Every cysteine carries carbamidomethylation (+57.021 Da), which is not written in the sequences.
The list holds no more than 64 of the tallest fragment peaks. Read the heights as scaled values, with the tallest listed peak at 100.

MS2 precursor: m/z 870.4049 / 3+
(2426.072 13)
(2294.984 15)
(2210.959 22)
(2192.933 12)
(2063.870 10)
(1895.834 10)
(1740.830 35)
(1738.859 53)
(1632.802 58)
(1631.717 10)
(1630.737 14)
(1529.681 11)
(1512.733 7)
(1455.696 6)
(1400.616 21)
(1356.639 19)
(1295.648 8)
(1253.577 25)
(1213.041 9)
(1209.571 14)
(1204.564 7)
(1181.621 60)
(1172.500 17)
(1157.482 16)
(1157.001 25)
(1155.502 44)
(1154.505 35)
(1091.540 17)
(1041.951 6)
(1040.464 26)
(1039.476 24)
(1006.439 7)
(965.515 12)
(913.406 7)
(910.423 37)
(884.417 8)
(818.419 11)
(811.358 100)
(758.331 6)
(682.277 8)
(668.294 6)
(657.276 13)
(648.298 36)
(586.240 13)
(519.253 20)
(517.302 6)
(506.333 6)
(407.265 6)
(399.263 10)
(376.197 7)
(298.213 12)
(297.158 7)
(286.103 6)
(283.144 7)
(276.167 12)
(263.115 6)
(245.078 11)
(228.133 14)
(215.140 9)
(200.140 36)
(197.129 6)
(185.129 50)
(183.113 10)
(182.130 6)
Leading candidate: ALLTEADAGHTEFVDEVYENETR
Chance of being right: 0.99
Modifications: none; Formula: C112H169N29O43; Precursor error: -0.0 ppm; Cleavages seen: 15 of 22; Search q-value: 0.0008; Protein: Myoferlin isoform X1 (myof, A0AB32U070); Position in protein: 906-928; Organism: Danio rerio; Precursor neutral mass: 2608.193 Da; Order not fixed by the main ion series: A1-L2, E5-D7, A8-H10, N20-E21, T22-R23
Assigned peaks:
(2426.072 13) [unassigned]
(2294.984 15) [y20-NH3]
(2210.959 22) [y19]
(2192.933 12) [y19-H2O]
(2063.870 10) [y18-H2O]
(1895.834 10) [y16]
(1740.830 35) [unassigned]
(1738.859 53) [unassigned]
(1632.802 58) [unassigned]
(1631.717 10) [unassigned]
(1630.737 14) [y13]
(1529.681 11) [y12]
(1512.733 7) [unassigned]
(1455.696 6) [b14]
(1400.616 21) [y11]
(1356.639 19) [b13]
(1295.648 8) [unassigned]
(1253.577 25) [y10]
(1213.041 9) [y21 2+]
(1209.571 14) [b12]
(1204.564 7) [unassigned]
(1181.621 60) [unassigned]
(1172.500 17) [unassigned]
(1157.482 16) [unassigned]
(1157.001 25) [unassigned]
(1155.502 44) [y9 isotope]
(1154.505 35) [y9]
(1091.540 17) [unassigned]
(1041.951 6) [unassigned]
(1040.464 26) [unassigned]
(1039.476 24) [y8]
(1006.439 7) [unassigned]
(965.515 12) [unassigned]
(913.406 7) [unassigned]
(910.423 37) [y7]
(884.417 8) [unassigned]
(818.419 11) [unassigned]
(811.358 100) [y6]
(758.331 6) [unassigned]
(682.277 8) [unassigned]
(668.294 6) [unassigned]
(657.276 13) [unassigned]
(648.298 36) [y5]
(586.240 13) [unassigned]
(519.253 20) [y4]
(517.302 6) [unassigned]
(506.333 6) [unassigned]
(407.265 6) [unassigned]
(399.263 10) [b4]
(376.197 7) [unassigned]
(298.213 12) [b3]
(297.158 7) [unassigned]
(286.103 6) [unassigned]
(283.144 7) [unassigned]
(276.167 12) [y2]
(263.115 6) [unassigned]
(245.078 11) [internal DE]
(228.133 14) [unassigned]
(215.140 9) [internal LT]
(200.140 36) [unassigned]
(197.129 6) [internal LT-H2O]
(185.129 50) [b2]
(183.113 10) [unassigned]
(182.130 6) [unassigned]

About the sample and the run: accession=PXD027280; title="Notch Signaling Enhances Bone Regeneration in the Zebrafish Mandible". Organism: Danio rerio. Recorded for this sample: material: regenerating mandible tissue. Digestion protease: trypsin. Instrument for these spectra: Q Exactive HF. Fragments with a clear isotope pattern were recalculated as singly charged ions.